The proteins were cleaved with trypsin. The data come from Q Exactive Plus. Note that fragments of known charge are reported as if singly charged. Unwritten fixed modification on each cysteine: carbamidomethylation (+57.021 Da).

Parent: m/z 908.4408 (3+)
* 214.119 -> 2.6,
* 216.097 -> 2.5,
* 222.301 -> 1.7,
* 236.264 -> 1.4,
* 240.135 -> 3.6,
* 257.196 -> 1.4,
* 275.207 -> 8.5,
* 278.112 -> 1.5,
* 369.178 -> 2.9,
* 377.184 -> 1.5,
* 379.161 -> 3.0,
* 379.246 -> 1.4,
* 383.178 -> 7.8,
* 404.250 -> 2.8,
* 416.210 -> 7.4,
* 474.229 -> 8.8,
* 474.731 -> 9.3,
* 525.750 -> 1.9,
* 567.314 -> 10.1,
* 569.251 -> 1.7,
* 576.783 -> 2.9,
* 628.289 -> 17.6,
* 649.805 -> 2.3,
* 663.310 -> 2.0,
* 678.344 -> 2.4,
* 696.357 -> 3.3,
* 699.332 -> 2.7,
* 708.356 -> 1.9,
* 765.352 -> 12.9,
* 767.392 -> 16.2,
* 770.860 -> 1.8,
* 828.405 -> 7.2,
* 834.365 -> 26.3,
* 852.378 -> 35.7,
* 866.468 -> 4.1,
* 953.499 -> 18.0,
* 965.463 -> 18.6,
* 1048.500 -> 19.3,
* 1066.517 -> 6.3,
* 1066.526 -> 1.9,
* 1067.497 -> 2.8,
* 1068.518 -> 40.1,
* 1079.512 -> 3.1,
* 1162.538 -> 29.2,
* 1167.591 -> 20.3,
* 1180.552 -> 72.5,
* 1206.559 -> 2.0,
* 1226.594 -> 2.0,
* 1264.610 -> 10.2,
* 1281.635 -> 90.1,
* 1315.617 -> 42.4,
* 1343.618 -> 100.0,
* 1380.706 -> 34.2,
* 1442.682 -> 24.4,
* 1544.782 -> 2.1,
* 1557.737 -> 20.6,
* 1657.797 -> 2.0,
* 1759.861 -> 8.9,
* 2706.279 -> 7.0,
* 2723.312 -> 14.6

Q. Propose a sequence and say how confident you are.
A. RMQPDHSITNYVNVDSVAEYEKK
Probability: 99%

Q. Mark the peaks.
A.
ion	m/z
int VN	214.119
int TN	216.097
y2-H2O	257.196
y2	275.207
int NY	278.112
int NYV	377.184
int TNY	379.161
b6^2+	383.178
y3	404.250
b3	416.210
b8-H2O^2+	474.229
b8-H2O^2+ 13C	474.731
y9-H2O^2+	525.750
y4	567.314
b5	628.289
b11-H2O^2+	663.310
y5-H2O	678.344
y5	696.357
b6	765.352
y6	767.392
b14^2+	828.405
b7-H2O	834.365
b7	852.378
y7	866.468
y8	953.499
b8	965.463
b9	1066.517
y9	1068.518
b10-H2O	1162.538
y10	1167.591
b10	1180.552
y11-NH3	1264.610
y11	1281.635
a11	1315.617
b11	1343.618
y12	1380.706
b12	1442.682
y14	1657.797
precursor	2723.312

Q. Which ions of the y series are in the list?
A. y2, y3, y4, y5, y6, y7, y8, y9, y10, y11, y12 and y14.

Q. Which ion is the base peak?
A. The peak at m/z 1343.618 comes from b11, that is, the first 11 residues (RMQPDHSITNY), charge 1+.

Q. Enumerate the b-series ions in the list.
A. b3, b5, b6, b7, b8, b9, b10, b11, b12 and b14.

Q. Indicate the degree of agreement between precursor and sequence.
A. m/z calculated: 908.4413. Resulting error: -0.6 ppm.